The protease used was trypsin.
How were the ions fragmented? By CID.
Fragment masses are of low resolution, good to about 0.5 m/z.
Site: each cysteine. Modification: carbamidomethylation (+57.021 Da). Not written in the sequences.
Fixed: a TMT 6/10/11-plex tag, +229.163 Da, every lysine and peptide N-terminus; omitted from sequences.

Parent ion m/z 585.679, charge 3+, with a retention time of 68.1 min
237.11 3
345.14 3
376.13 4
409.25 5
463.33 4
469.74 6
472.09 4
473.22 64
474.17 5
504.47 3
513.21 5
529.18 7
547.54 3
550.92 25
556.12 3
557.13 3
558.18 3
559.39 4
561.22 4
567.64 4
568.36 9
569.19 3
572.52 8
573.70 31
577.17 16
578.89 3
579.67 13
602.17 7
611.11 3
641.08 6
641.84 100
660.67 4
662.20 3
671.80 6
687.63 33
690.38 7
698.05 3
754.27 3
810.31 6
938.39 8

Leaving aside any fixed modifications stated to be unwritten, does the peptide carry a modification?
The answer is no.

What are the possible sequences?
- IWPALQSQEPK 99%

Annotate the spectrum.
b9 2+ = 641.84, y2 = 473.22, b8 2+ = 577.17, precursor-H2O 3+ = 579.67, b8-H2O 2+ = 568.36, b6 = 938.39, b10 2+ = 690.38, b2 = 529.18, y3 = 602.17, b6 2+ = 469.74, b5 = 810.31, b7 2+ = 513.21, y2 iso1 = 474.17, y5 2+ = 409.25, y1 = 376.13, y2 2+ = 237.11

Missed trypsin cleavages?
No missed cleavages.

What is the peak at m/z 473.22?
m/z 473.22 corresponds to y2, i.e. the last 2 residues (PK), charge 1+.

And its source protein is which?
Serine/threonine-protein kinase WNK2 (Wnk2, Q3UH66), residues 546 to 556.